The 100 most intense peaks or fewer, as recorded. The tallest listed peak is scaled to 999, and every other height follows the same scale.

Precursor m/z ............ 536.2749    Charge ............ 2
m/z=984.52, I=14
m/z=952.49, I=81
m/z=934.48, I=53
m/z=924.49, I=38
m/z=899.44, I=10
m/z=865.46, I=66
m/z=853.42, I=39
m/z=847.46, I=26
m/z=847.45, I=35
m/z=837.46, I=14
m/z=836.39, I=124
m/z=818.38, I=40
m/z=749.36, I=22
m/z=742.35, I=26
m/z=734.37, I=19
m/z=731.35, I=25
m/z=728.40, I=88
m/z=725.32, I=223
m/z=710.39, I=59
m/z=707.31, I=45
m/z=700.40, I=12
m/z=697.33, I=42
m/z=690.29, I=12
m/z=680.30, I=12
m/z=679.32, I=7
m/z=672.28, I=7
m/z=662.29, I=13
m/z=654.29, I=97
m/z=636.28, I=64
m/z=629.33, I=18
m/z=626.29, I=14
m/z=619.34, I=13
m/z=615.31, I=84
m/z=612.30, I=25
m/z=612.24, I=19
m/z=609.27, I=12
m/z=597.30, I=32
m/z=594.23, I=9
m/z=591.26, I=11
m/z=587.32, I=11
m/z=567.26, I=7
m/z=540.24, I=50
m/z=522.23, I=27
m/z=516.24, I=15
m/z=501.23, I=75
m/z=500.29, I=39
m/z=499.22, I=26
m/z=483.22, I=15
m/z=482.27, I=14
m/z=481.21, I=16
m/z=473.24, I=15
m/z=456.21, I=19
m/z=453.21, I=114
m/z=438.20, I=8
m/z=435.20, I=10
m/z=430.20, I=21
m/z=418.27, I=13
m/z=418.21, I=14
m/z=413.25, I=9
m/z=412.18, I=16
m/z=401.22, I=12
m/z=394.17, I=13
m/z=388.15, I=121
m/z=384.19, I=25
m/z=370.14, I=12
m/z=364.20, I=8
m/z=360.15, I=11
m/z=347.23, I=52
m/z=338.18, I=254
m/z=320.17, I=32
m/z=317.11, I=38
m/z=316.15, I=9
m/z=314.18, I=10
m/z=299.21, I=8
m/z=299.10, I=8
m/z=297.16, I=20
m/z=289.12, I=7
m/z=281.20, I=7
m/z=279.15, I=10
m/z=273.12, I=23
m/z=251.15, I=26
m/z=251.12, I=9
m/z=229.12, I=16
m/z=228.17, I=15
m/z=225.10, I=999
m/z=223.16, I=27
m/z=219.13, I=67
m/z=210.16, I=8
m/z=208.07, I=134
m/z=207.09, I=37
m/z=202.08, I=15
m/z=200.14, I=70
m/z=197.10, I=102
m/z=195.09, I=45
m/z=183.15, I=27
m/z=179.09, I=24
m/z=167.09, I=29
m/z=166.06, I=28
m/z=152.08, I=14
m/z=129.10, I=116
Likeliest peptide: SHIDSNAKVT (confidence 99%)
Chemical formula: C44H74N14O17 | Calculated mass: 1070.5356 Da | Explained intensity: 68% | Cleavages seen: 9 of 9 | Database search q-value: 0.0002 | Source protein: Malate dehydrogenase, mitochondrial (mdh-2, O02640) | Location: 73-82 | Measured neutral mass: 1070.535 Da | Termini: one end was not made by the enzyme
Fragment matches: y(2) = 219.13 | y(3) = 347.23 | y(4) = 418.27 | y(6) = 619.34 | y(7) = 734.37 | y(8) = 847.46 | y(9) = 984.52 | b(2) = 225.10 | b(3) = 338.18 | b(4) = 453.21 | b(5) = 540.24 | b(6) = 654.29 | b(7) = 725.32 | b(8) = 853.42 | b(9) = 952.49 | b(2)-H2O = 207.09 | b(3)-H2O = 320.17 | b(4)-H2O = 435.20 | b(5)-H2O = 522.23 | b(6)-H2O = 636.28 | b(7)-H2O = 707.31 | b(8)-NH3 = 836.39 | b(8)-H2O++ = 418.21 | b(9)-H2O = 934.48 | a(2) = 197.10 | a(6) = 626.29 | a(7) = 697.33 | a(9) = 924.49 | AK internal = 200.14 | SN internal = 202.08 | HI-CO internal = 223.16 | KV internal = 228.17 | ID internal = 229.12 | HI internal = 251.15 | SNA internal = 273.12 | DSN-H2O internal = 299.10 | AKV internal = 299.21 | NAK internal = 314.18 | IDS internal = 316.15 | DSN internal = 317.11 | DSNA internal = 388.15 | SNAK internal = 401.22 | NAKV internal = 413.25 | IDSN internal = 430.20

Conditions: This sample is of Caenorhabditis elegans origin. The sample: strain: syp-4::ha(ie29); gfp::cosa-1(meIs8); genotype: HA-tagged SYP-4, GFP-tagged COSA-1; material: meiotic nuclei from germline; time: young adult (48 hours after L1); medium: peptone-enriched nematode growth medium with E. coli OP50; treatment: bait: anti-HA antibody (SYP-4::HA); extract: anti-HA immunoprecipitation, in-gel digestion. Proteins were cut into peptides with chymotrypsin.